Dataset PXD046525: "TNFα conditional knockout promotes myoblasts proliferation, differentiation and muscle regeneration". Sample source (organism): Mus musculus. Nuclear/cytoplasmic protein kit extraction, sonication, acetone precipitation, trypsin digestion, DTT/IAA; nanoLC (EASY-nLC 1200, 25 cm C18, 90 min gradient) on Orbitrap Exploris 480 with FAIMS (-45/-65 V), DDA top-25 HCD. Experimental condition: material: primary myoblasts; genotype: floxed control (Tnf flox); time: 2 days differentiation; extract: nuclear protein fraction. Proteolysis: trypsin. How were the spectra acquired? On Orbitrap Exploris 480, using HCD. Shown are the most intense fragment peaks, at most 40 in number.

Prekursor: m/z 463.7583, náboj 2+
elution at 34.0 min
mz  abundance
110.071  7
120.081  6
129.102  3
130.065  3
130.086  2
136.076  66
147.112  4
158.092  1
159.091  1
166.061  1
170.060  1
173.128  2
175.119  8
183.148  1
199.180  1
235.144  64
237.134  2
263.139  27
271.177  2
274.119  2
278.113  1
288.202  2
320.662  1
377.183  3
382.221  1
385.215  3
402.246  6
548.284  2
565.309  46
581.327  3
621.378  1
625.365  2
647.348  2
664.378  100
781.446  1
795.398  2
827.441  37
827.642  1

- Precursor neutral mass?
  By the relation M = (m/z − 1.00728) × 2, M is 925.502 Da.

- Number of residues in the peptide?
  7 amino acid residues.

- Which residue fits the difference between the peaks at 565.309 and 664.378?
  The gap is 99.069, which matches valine (V), residue mass 99.068.

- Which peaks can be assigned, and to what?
  175.119 [y1]; 288.202 [y2]; 402.246 [y3]; 565.309 [y4]; 664.378 [y5]; 827.441 [y6]; 263.139 [b2]; 158.092 [y1-NH3]; 271.177 [y2-NH3]; 385.215 [y3-NH3]; 548.284 [y4-NH3]; 647.348 [y5-NH3]; 235.144 [a2]; 278.113 [internal YN]; 377.183 [internal VYN]; 136.076 [immonium Y]

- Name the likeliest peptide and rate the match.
    VYVYNLR - 0.99

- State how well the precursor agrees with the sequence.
  The calculated m/z equals 463.7584; accordingly, the error equals -0.1 ppm.

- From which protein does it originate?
  Integrin alpha-11 (Itga11, P61622), residues 515 to 521.

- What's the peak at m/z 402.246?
  At m/z 402.246: y3, corresponding to the last 3 residues (NLR), charge 1+.